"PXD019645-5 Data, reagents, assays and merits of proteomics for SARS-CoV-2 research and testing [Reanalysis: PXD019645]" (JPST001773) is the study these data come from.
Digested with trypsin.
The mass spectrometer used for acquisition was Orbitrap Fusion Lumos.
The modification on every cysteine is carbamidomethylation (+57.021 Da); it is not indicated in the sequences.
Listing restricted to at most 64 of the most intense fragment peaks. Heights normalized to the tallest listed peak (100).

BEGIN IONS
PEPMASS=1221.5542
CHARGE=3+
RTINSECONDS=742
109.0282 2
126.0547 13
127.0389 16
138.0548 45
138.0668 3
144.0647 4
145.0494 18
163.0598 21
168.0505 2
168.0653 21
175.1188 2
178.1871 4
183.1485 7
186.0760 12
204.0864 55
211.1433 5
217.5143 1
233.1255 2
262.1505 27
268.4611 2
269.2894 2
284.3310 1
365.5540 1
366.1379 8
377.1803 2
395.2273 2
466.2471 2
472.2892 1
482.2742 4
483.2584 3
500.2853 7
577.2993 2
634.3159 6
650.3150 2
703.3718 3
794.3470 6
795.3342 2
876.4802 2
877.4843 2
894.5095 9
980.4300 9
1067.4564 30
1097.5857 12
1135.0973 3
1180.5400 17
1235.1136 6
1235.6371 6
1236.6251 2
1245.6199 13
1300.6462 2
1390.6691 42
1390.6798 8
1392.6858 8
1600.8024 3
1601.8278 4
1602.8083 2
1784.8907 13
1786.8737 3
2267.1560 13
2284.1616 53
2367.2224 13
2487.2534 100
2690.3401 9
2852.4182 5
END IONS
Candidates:
1) KVN[Glycan:HexNAc2Hex6]GTPSPIPIISWCGSLDSR - 90%
Formula: C152H248N30O71S; Calculated mass: 3661.6438 Da; Share of listed intensity explained: 67%; Stretches of unproven order: K1-T5, P6-S7, P8-I9, P10-I11, S17-L18
Fragment ions: 175.1188 y1, 262.1505 y2, 377.1803 y3, 577.2993 y5, 634.3159 y6, 794.3470 y7, 980.4300 y8, 1067.4564 y9, 1180.5400 y10, 1390.6798 y12, 1600.8024 y14, 1784.8907 y16, 500.2853 b5, 894.5095 b9, 211.1433 b2-NH3, 482.2742 b5-H2O, 483.2584 b5-NH3, 876.4802 b9-H2O, 877.4843 b9-NH3, 472.2892 a5, 138.0548 HexNAc fragment, 144.0647 HexNAc fragment, 168.0653 HexNAc-2H2O, 186.0760 HexNAc-H2O, 204.0864 HexNAc, 366.1379 HexHexNAc, 2284.1616 Y0, 2487.2534 Y1, 2690.3401 Y2, 2852.4182 Y3, 395.2273 internal PSPI